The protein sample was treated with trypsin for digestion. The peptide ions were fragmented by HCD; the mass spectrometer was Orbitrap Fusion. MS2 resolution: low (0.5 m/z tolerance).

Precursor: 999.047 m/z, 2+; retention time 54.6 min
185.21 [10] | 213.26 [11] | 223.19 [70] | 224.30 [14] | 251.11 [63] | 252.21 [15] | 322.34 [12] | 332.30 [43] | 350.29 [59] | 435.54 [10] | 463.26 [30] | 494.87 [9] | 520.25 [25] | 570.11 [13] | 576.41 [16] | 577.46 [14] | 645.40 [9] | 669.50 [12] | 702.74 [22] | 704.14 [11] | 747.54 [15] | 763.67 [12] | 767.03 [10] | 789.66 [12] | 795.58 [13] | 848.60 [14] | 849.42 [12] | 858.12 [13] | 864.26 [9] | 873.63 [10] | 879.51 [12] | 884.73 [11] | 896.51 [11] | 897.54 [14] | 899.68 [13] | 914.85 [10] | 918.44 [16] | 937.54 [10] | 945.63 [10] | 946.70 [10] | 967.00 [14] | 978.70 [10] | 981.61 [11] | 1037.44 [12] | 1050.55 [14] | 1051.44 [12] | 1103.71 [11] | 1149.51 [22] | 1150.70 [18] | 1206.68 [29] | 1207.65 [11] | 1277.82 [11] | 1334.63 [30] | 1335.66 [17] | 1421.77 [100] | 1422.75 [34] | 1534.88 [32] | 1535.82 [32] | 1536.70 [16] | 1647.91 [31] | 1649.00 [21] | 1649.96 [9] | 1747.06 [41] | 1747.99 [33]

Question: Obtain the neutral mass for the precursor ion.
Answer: The calculation (m/z − 1.00728) × 2 returns 1996.079 Da.

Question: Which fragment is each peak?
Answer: 223.19: a2, 251.11: b2, 322.34: y2 or a3, 332.30: b3-H2O, 350.29: b3, 463.26: b4, 520.25: y4, 576.41: b5, 645.40: b6-H2O, 763.67: y7 or a8, 848.60: b9, 1050.55: y10, 1149.51: y11, 1150.70: y11 isotope, 1206.68: y12, 1207.65: y12 isotope, 1277.82: y13, 1334.63: y14, 1335.66: y14 isotope, 1421.77: y15, 1422.75: y15 isotope, 1534.88: y16, 1535.82: y16 isotope, 1647.91: y17, 1649.00: y17 isotope, 1747.06: y18, 1747.99: y18 isotope

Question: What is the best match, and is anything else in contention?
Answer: HIVIISGAGVSAESGVPTFR
Estimated confidence: very strong, 99%

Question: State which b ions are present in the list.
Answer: b2, b3, b4, b5 and b9.